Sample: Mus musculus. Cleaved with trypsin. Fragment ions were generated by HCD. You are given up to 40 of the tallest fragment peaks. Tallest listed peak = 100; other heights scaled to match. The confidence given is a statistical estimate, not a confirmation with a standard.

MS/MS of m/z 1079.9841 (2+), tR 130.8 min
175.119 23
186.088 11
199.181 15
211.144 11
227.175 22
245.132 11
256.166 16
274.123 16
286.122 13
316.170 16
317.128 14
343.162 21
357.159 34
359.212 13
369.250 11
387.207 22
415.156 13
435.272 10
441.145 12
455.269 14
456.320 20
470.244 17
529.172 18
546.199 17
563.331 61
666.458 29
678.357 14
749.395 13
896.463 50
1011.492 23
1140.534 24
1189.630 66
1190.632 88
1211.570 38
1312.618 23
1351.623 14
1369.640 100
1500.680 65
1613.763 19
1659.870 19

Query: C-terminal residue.
The residue is arginine (R).

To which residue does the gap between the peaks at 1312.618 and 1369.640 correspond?
Observed difference: 57.022. Matching residue: glycine (G). Residue mass: 57.021.

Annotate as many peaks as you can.
175.119 y1 +R, 435.272 y3 +FL, 563.331 y4 +Q, 678.357 y5 +D, 749.395 y6 +A, 896.463 y7 +F, 1011.492 y8 +D, 1140.534 y9 +E, 1211.570 y10 +A, 1312.618 y11 +T, 1369.640 y12 +G, 1500.680 y13 +M, 1613.763 y14 +L, 317.128 b3 +MGQ, 546.199 b5 +ND, 1351.623 y12-H2O, 529.172 b5-NH3, 186.088 internal GQ, 245.132 internal LM, 343.162 internal NDL, 415.156 internal GQND

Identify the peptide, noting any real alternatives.
MGQNDLMGTAEDFADQFLR
Chance of being right: 99%

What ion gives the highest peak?
The signal at m/z 1369.640 is annotated y12: the last 12 residues (GTAEDFADQFLR), charge 1+.